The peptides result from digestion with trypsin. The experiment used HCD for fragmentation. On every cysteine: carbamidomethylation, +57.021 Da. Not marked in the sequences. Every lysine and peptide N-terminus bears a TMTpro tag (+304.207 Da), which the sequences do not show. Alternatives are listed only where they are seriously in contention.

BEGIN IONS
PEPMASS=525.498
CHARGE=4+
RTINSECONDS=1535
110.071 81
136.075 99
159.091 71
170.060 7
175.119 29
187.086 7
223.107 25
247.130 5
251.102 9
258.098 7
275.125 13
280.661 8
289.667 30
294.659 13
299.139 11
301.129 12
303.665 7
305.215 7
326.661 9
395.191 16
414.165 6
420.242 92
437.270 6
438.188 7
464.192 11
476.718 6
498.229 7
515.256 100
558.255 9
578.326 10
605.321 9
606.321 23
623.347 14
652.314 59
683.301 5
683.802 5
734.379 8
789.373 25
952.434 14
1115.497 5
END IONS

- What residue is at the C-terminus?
  That is arginine (R).

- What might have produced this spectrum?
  {"DWQSYYYHHPQDR": 0.99}

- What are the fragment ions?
  110.07	H immonium
136.08	Y immonium
159.09	W immonium
175.12	y1
223.11	int. SY-CO
247.13	int. HH-CO
251.10	int. SY
275.13	int. HH
301.13	int. YH
305.22	intact tag
326.66	y5^2+
395.19	y6^2+
414.17	int. SYY
420.24	b1
438.19	int. YHH
464.19	int. YYH
476.72	y7^2+
498.23	y4-NH3
515.26	y4
558.26	y8^2+
578.33	a2
606.32	b2
652.31	y5
683.30	y10^2+
683.80	y10^2+ isotope
734.38	b3
789.37	y6
952.43	y7
1115.50	y8

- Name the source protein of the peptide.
  Heterogeneous nuclear ribonucleoprotein U-like protein 2 (HNRNPUL2, Q1KMD3), residues 721 to 733.

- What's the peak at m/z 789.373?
  Peak m/z 789.373 -> y6: the last 6 residues (HHPQDR), charge 1+.

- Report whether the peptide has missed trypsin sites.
  No.

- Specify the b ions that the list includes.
  b1, b2 and b3.